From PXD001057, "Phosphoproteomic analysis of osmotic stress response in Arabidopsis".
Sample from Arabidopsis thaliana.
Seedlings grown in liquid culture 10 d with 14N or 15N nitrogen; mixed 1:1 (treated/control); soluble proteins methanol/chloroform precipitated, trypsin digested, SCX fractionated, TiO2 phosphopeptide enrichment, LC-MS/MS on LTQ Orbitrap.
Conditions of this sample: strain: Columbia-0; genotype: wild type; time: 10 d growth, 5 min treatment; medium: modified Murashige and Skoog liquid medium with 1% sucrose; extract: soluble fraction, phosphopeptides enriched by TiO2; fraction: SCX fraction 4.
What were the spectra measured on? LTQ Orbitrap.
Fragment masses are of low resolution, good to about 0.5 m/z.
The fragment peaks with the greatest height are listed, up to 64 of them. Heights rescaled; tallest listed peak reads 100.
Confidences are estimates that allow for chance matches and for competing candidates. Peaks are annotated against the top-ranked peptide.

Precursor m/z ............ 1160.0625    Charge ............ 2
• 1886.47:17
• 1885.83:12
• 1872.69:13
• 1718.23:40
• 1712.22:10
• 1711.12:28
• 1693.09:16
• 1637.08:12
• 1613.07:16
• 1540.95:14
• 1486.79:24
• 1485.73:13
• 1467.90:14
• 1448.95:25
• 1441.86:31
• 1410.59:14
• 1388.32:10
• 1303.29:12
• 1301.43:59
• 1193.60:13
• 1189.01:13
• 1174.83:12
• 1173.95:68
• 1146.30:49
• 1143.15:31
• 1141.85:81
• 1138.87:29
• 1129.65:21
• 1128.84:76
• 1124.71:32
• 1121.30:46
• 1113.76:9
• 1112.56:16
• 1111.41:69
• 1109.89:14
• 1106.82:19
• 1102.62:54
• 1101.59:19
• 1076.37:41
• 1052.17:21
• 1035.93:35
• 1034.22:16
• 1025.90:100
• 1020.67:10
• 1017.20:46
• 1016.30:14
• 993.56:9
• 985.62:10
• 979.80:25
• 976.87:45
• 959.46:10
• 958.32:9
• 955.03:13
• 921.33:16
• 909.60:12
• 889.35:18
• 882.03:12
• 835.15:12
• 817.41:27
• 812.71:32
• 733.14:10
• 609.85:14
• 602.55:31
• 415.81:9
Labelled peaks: 602.55 -> y6, 812.71 -> y8 +PI, 979.80 -> y9 +S[Phospho], 1173.95 -> y11 +PP, 1485.73 -> y14 +PSQ, 1711.12 -> y16 +PQ, 1025.90 -> y19^2 +PNQ, 1718.23 -> b16, 1467.90 -> y14-H2O, 1613.07 -> y16-H3PO4, 1693.09 -> y16-H2O, 976.87 -> y19-H3PO4^2, 1128.84 -> b11-H2O, 1111.41 -> precursor-H3PO4^2, 1129.65 -> b11-H2O 13C, 1174.83 -> y11 13C, 1712.22 -> y16 13C
Putative peptide: VGIPNQPQPSQPPS[Phospho]PIPAN[Deamidated]GSR (confidence 0.99)
Mods: phosphorylation on S14 and deamidation on N19; Molecular formula: C97H156N29O35P; Calculated mass: 2318.1056 Da; Mass error: +2.1 ppm; Matched intensity: 37%; Bond coverage: 7 of 21; Precursor neutral mass: 2318.110 Da; Order taken from the database: V1-I3, P4-Q6, P7-Q8, P9-Q11, P15-I16, P17-R22